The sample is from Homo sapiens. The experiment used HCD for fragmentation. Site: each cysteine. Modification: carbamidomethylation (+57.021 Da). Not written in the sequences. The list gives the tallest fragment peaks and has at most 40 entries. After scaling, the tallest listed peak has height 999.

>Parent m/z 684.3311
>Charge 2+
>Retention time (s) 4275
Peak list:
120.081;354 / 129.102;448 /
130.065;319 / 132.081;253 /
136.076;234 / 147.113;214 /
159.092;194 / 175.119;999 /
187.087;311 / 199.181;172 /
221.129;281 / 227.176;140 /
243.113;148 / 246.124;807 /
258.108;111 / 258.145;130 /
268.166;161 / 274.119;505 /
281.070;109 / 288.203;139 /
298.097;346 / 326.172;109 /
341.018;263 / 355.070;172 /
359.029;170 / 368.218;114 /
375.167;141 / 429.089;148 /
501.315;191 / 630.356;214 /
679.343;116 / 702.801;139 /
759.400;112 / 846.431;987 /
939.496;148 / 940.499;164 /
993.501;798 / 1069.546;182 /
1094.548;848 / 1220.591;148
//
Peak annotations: {"Imm-F": 120.081, "Imm-W": 159.092, "y1": 175.119, "a2": 246.124, "b2": 274.119, "y2": 288.203, "b3": 375.167, "y4": 501.315, "y5": 630.356, "y6": 759.400, "y7": 846.431, "y8": 993.501, "y9": 1094.548}
Suggested sequence: SWTFSEENVIR
Certainty: 0.99
Modified residues: none | Calculated monoisotopic mass: 1366.6517 Da | Precursor error: -3.0 ppm | Explained intensity: 54% | Cleavages seen: 8 of 10 | Taxon: Homo sapiens | Measured neutral mass: 1366.648 Da